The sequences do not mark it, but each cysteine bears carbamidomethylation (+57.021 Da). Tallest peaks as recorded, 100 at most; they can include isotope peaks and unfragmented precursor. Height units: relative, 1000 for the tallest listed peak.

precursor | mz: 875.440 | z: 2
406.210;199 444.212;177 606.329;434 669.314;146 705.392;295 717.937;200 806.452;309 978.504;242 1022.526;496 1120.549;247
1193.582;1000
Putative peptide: SALGDLGNSETVSLCVK, 90%
Elemental formula: C72H124N20O28S | Monoisotopic mass: 1748.8615 Da | Share of listed intensity explained: 78% | Bonds covered: 7 of 16 | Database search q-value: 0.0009 | Measured neutral mass: 1748.865 Da
Identified fragments: 406.210 -> y3, 444.212 -> b5, 606.329 -> y5, 705.392 -> y6, 806.452 -> y7, 1022.526 -> y9, 1193.582 -> y11

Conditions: The biological source of the sample is Arabidopsis thaliana. Sample details: strain: Col-0; time: 2.5 weeks growth; medium: soil, 16 hour photoperiod. Protease: trypsin. Note that the instrument was Q Exactive.